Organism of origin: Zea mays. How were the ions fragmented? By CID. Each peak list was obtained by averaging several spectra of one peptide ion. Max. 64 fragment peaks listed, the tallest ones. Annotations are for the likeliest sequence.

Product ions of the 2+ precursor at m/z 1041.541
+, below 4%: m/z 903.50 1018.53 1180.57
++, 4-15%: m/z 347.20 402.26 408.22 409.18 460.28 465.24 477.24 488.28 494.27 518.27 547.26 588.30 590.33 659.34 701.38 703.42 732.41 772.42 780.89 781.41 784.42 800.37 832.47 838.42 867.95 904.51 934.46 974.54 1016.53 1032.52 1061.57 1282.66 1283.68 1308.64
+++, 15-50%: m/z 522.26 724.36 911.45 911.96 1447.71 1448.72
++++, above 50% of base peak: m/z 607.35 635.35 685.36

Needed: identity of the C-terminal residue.
Lysine, i.e. K.

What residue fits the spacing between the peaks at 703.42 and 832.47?
Gap 129.05: glutamate (E), residue mass 129.04.

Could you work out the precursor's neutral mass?
It comes to 2081.067 Da, via (m/z − 1.00728) × 2.

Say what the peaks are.
402.26  y4
408.22  b3
465.24  b4
494.27  a5
522.26  b5
607.35  a6
635.35  b6
703.42  y7
724.36  y15++
732.41  b7
780.89  y16++
781.41  y16++ isotope
832.47  y8
903.50  y9
911.45  y19++
911.96  y19++ isotope
934.46  b9
974.54  y10
1032.52  prec-H2O++
1061.57  y11
1447.71  y15
1448.72  y15 isotope

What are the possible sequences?
FLFGGLPSDSSAAETTVALAK (confidence 99%)